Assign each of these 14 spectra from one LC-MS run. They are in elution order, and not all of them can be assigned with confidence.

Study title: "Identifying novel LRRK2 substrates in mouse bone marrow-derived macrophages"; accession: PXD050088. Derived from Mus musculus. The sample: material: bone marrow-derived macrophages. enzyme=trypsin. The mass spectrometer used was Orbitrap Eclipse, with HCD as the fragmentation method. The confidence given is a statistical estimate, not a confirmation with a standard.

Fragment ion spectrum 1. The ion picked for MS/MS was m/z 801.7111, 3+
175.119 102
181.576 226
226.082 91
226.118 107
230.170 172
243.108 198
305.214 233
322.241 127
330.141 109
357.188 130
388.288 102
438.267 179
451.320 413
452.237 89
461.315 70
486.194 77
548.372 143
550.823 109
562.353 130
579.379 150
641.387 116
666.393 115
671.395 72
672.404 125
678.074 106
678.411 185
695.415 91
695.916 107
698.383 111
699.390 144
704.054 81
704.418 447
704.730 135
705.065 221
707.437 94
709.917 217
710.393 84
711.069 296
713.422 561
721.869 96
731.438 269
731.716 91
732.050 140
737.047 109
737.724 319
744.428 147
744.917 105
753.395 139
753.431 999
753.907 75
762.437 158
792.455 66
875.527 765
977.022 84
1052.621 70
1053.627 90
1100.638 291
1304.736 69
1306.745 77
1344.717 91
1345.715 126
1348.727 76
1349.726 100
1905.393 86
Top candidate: no confident match

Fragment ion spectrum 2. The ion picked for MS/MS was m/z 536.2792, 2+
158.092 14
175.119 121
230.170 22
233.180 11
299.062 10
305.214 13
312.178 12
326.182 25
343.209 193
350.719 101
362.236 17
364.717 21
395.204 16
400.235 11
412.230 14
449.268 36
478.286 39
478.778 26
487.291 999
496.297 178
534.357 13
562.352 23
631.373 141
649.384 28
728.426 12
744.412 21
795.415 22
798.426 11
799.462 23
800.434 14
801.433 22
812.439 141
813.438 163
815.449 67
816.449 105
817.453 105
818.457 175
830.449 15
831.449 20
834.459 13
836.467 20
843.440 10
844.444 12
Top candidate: (+304.21)-GSLS(+79.97)PAR
Conf.: medium, 80%
Explained peaks: 175.12 is y1 | 343.21 is y3 | 362.24 is b1 | 449.27 is b2 | 562.35 is b3 | 158.09 is y1-NH3 | 326.18 is y3-NH3 | 412.23 is y4-H3PO4 | 631.37 is b4-H3PO4 | 728.43 is b5-H3PO4 | 799.46 is b6-H3PO4 | 534.36 is a3 | 487.29 is precursor-H3PO4++ | 305.21 is cleaved tag

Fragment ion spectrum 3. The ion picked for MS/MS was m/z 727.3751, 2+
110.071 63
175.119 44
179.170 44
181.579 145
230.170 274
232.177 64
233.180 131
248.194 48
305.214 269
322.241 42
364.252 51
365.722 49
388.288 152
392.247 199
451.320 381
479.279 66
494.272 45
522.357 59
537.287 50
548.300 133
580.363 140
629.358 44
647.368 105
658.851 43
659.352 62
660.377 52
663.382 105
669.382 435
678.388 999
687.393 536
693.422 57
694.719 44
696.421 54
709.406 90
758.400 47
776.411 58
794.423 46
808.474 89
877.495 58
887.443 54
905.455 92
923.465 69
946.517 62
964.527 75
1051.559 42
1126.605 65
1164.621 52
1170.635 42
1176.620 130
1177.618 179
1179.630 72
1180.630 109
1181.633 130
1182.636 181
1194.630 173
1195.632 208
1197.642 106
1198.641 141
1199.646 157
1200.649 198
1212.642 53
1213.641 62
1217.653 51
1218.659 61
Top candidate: (+304.21)-SSS(+79.97)VEEK(+304.21)
Conf.: fairly high, 95%
Calculated monoisotopic mass: 1452.7358 Da
Precursor error: -0.1 ppm
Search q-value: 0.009
Explained peaks: 451.32 is y1 | 580.36 is y2 | 709.41 is y3 | 808.47 is y4 | 392.25 is b1 | 479.28 is b2 | 877.50 is y5-H3PO4 | 964.53 is y6-H3PO4 | 548.30 is b3-H3PO4 | 647.37 is b4-H3PO4 | 776.41 is b5-H3PO4 | 905.46 is b6-H3PO4 | 364.25 is a1 | 678.39 is precursor-H3PO4++ | 305.21 is cleaved tag

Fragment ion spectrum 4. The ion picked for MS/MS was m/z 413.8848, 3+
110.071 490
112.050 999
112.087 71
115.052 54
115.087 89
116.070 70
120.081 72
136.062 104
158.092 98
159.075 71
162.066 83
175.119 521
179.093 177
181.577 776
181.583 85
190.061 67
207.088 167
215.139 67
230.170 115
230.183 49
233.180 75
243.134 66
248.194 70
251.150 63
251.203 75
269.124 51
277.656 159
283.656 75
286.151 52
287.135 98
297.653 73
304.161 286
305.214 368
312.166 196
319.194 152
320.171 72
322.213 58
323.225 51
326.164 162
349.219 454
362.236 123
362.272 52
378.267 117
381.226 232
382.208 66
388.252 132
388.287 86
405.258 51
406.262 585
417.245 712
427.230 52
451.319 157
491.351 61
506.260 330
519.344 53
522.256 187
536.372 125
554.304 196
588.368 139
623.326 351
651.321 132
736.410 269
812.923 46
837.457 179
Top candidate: unidentified

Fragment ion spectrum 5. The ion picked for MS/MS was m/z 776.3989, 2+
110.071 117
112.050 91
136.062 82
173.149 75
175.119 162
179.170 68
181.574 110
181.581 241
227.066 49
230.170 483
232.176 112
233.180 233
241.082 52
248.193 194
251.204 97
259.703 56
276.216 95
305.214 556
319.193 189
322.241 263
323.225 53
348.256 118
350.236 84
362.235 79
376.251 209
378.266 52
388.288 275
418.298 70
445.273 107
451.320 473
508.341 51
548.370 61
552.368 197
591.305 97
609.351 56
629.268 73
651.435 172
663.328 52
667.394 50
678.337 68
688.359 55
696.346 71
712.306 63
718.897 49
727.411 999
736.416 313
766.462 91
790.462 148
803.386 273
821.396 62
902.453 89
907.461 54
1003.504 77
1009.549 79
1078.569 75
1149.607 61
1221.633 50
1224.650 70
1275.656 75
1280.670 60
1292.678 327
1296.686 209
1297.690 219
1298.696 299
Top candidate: (+304.21)-AS(+79.97)NEDVTK(+304.21)
Conf.: fairly high, 95%
Calculated monoisotopic mass: 1550.7838 Da
Precursor error: -0.4 ppm
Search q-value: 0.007
Explained peaks: 451.32 is y1 | 552.37 is y2 | 651.44 is y3 | 766.46 is y4 | 1009.55 is y6 | 376.25 is b1 | 1078.57 is y7-H3PO4 | 445.27 is b2-H3PO4 | 688.36 is b4-H3PO4 | 803.39 is b5-H3PO4 | 902.45 is b6-H3PO4 | 1003.50 is b7-H3PO4 | 348.26 is a1 | 727.41 is precursor-H3PO4++ | 305.21 is cleaved tag

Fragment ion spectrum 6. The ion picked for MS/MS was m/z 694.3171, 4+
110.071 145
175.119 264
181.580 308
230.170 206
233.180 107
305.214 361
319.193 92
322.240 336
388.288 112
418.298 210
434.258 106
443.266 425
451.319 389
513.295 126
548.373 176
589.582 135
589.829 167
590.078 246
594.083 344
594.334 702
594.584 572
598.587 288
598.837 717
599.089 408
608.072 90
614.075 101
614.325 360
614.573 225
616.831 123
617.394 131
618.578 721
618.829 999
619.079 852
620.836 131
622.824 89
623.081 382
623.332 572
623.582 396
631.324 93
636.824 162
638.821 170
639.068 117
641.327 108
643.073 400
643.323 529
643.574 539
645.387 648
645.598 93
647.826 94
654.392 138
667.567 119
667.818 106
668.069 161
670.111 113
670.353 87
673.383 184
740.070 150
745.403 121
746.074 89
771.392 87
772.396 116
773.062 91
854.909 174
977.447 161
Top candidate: unidentified

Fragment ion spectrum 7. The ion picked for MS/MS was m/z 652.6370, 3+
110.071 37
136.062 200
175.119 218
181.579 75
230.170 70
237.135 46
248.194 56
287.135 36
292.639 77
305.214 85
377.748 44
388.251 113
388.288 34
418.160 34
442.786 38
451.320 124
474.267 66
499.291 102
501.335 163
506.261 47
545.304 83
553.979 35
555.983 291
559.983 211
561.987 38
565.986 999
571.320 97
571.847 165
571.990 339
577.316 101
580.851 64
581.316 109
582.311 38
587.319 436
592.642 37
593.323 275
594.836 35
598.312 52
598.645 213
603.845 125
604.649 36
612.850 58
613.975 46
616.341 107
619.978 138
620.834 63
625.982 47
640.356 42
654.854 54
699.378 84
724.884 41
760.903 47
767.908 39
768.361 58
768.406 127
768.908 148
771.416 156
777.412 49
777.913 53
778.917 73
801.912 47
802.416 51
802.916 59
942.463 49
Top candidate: (+304.21)-T(+79.97)LPRSS(+79.97)SM(+15.99)AAGLER
Conf.: very low, 30%
Other contenders: (+304.21)-T(+79.97)LPRSSS(+79.97)M(+15.99)AAGLER - very low, 30%; (+304.21)-T(+79.97)LPRS(+79.97)SSM(+15.99)AAGLER - very low, 20%
Explained peaks (top candidate): 175.12 is y1 | 474.27 is y4 | 545.30 is y5 | 616.34 is y6 | 287.14 is y2-NH3 | 699.38 is y7-CH4SO | 501.34 is b2-H3PO4 | 377.75 is b4-H3PO4++ | 571.32 is a2 | 619.98 is precursor-H3PO4+++ | 305.21 is cleaved tag

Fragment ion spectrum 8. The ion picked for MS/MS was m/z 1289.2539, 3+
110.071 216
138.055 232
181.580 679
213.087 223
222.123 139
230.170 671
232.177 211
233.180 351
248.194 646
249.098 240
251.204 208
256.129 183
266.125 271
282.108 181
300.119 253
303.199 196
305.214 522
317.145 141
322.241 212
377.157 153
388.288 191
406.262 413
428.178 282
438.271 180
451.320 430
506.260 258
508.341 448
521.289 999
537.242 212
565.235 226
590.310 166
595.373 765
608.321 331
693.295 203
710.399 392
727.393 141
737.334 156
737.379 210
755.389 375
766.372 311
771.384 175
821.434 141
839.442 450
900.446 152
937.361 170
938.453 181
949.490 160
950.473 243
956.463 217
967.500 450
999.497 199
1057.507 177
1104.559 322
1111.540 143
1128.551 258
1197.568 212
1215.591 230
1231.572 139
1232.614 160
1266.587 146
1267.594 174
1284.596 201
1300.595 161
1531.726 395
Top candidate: none found

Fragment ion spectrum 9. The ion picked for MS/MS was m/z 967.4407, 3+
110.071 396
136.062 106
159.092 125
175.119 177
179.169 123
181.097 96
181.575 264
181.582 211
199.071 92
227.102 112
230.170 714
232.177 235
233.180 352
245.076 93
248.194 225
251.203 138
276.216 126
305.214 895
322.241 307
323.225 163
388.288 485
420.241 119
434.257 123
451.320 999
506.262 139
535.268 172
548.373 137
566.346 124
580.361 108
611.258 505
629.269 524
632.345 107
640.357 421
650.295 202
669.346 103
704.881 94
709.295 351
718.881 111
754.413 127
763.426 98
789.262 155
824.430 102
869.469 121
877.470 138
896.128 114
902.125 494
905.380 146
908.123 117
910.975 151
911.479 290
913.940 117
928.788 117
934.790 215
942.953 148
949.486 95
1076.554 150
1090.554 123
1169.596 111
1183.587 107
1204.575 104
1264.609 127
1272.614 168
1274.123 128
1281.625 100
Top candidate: (+304.21)-DDDAS(+79.97)DK(+304.21)VFEDNS(+79.97)NEK(+304.21)
Conf.: high, 98%
Calculated monoisotopic mass: 2899.2983 Da
Precursor error: +0.7 ppm
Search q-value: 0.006
Explained peaks: 451.32 is y1 | 580.36 is y2 | 949.49 is y10++ | 420.24 is b1 | 535.27 is b2 | 650.30 is b3 | 763.43 is y4-H3PO4 | 877.47 is y5-H3PO4 | 905.38 is b6-H3PO4 | 669.35 is b7-H3PO4++ | 718.88 is b8-H3PO4++ | 305.21 is cleaved tag

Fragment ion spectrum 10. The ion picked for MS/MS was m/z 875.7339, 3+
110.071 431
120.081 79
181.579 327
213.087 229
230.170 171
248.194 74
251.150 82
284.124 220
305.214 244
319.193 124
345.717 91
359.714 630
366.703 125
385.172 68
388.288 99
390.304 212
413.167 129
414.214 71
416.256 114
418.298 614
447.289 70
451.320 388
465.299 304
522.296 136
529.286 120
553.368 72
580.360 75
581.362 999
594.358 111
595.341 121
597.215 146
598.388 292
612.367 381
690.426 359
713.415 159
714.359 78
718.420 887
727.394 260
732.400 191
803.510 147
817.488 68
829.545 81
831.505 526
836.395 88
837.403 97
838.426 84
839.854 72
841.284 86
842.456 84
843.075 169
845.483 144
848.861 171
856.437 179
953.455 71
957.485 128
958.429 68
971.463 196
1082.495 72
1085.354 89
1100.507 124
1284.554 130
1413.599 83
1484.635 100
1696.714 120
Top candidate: unknown

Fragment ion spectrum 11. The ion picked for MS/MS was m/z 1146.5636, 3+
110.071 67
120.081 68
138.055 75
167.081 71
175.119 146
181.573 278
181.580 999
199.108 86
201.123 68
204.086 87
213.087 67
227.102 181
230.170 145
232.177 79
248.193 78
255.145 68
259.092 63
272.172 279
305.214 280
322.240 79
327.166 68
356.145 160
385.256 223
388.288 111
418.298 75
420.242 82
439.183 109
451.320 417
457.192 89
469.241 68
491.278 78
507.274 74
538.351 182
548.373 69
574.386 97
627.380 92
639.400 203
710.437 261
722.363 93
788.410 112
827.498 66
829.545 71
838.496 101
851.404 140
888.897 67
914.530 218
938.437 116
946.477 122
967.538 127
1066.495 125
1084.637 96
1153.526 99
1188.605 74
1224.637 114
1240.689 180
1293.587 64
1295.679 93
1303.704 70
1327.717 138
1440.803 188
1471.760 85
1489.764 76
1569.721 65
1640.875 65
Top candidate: (+304.21)-GELS(+79.97)DTGIESLTPEETVAGAEEQATSK(+304.21)
Conf.: medium, 75%
Other contenders: (+304.21)-GELSDT(+79.97)GIESLTPEETVAGAEEQATSK(+304.21) - very low, 25%
Explained peaks (top candidate): 451.32 is y1 | 538.35 is y2 | 639.40 is y3 | 710.44 is y4 | 838.50 is y5 | 967.54 is y6 | 1224.64 is y9 | 1295.68 is y10 | 491.28 is b2 | 788.41 is b5-H3PO4 | 946.48 is b7-H3PO4 | 1188.61 is b9-H3PO4 | 1489.76 is b12-H3PO4 | 356.15 is int(PEE) | 457.19 is int(TPEE) | 305.21 is cleaved tag

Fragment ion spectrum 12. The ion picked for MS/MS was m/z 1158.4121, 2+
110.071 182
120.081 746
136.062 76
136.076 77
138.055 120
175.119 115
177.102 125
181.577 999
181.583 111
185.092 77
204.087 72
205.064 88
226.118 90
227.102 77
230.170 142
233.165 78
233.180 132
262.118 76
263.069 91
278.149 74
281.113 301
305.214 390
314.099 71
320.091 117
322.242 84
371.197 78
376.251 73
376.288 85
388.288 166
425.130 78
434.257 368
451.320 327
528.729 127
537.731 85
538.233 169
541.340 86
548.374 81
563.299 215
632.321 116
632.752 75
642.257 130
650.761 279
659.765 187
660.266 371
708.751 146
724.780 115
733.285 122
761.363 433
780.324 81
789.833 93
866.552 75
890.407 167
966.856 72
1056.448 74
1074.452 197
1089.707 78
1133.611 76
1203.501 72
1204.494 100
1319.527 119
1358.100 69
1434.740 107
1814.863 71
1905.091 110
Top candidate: not identified

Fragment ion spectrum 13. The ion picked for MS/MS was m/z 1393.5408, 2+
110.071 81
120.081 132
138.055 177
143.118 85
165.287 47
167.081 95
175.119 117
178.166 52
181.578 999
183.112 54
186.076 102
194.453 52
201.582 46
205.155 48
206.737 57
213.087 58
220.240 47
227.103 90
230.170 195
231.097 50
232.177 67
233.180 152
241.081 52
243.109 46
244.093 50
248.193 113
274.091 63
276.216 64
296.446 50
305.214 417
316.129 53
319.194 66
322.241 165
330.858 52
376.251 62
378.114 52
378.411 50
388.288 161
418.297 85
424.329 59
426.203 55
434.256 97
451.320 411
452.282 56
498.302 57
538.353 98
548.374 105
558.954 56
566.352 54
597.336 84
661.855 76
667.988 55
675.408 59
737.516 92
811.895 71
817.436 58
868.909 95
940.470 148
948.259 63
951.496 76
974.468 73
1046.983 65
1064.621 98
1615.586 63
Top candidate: not identified

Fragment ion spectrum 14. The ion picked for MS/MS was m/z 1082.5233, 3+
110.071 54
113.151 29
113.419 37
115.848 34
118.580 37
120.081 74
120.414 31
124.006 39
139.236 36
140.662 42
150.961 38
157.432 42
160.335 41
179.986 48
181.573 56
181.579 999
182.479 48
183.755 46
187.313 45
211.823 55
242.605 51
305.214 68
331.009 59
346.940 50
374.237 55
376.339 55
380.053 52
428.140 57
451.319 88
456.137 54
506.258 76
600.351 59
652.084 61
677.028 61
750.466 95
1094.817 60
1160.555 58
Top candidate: no confident match